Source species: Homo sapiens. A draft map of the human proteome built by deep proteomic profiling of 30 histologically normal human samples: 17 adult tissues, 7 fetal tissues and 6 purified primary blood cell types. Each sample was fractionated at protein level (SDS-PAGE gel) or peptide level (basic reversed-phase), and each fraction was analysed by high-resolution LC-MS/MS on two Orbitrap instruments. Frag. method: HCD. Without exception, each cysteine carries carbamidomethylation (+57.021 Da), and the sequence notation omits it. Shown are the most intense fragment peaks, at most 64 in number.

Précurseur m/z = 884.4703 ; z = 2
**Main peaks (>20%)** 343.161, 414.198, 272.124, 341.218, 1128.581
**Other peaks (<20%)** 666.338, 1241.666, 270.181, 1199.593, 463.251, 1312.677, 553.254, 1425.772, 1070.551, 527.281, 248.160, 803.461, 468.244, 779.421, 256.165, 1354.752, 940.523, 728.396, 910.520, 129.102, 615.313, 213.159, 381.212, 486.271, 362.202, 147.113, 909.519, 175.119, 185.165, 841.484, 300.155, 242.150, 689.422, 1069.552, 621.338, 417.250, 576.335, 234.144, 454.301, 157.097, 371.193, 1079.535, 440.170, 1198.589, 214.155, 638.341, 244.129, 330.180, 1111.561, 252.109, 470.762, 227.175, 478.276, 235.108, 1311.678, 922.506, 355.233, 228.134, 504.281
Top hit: [Carbamyl]-DLAAILGMHNLITNTK
ID confidence: 90%
Modifications: carbamylation on the N-terminus
Calculated monoisotopic mass: 1766.9349 Da
Explained intensity: 58%
Cleavages seen: 13 of 15
Protein: Tropomodulin-3 (TMOD3, Q9NYL9)
Species: Homo sapiens
Neutral mass: 1766.926 Da
Stretches of unproven order: D1-L2, G7-M8
Assignments:
mz,ion
129.102,y1-18
147.113,y1
227.175,internal-IL
228.134,internal-NL
244.129,a2
248.160,y2
252.109,internal-HN
256.165,internal-LAA
272.124,b2
343.161,b3
355.233,internal-AILG
362.202,y3
414.198,b4
440.170,internal-GMHN
463.251,y4
470.762,y8^2
478.276,internal-HNLI
527.281,b5
576.335,y5
621.338,y11^2
689.422,y6
803.461,y7
922.506,y8-18
940.523,y8
1079.535,b10
1111.561,y10-17
1128.581,y10
1241.666,y11
1354.752,y12
Probably co-isolated: LVQLIECPIFTYLR [z=2] - y1 175.119, b2 213.159, b3 341.218, b4 454.301, y7 909.519, y8 1069.552, y9 1198.589, y10 1311.678